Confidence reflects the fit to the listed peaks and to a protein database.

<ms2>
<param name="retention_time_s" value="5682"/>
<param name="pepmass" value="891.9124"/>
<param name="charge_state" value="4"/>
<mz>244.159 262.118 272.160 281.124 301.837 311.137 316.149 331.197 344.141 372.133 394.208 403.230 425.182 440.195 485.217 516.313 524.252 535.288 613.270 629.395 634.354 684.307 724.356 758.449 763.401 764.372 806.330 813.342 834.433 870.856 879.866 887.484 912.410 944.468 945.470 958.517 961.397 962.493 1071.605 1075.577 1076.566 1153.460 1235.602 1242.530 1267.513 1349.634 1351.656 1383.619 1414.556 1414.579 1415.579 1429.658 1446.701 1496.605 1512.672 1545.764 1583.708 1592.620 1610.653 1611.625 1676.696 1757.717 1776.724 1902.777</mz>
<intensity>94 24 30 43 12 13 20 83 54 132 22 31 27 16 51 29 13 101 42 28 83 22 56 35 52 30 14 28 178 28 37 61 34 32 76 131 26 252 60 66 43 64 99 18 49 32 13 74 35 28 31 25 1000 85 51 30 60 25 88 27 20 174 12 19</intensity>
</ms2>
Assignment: DDIGDDGDDAVHSAINFYVVPNC[Carbamidomethyl]IQAEVGFSPK
Assignment confidence: 0.90
Modified residues: carbamidomethylation on C23 | Elemental formula: C155H230N40O55S | Bonds covered: 15 of 32 | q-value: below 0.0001 | Organism: Sordaria macrospora | Residues the ladder does not order: D1-I3, G4-I15, Y18-V19, G29-F30, S31-K33
Peak identities:
m/z 1446.70: y13
m/z 962.49: y9
m/z 834.43: y8
m/z 1757.72: b17
m/z 372.13: internal PNC[Carbamidomethyl]
m/z 535.29: y5
m/z 1235.60: y11
m/z 1610.65: b16
m/z 1496.61: b15
m/z 331.20: y3
m/z 634.35: y6
m/z 945.47: y9-NH3
m/z 1075.58: y10
m/z 344.14: b3
m/z 763.40: y7
m/z 485.22: internal PNC[Carbamidomethyl]I
m/z 613.27: internal PNC[Carbamidomethyl]IQ
m/z 1349.63: y12
m/z 1545.76: y14
m/z 272.16: internal SAI
m/z 870.86: b17-NH3²⁺
m/z 425.18: internal NFY
m/z 1429.66: y13-NH3
m/z 262.12: internal NF
m/z 684.31: internal PNC[Carbamidomethyl]IQA
m/z 316.15: a3
m/z 1902.78: b18-H2O
m/z 311.14: internal FY
m/z 524.25: internal NFYV

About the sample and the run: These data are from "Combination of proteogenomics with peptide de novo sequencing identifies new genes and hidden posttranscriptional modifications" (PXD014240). The biological material was derived from Sordaria macrospora. Sample conditions: strain: R19027 (wild type); genotype: wild type; genome: PRJNA391581; material: mycelium; time: 7 days; medium: BMM liquid medium; method: trypsin digestion, pH 8. Proteins were digested with trypsin.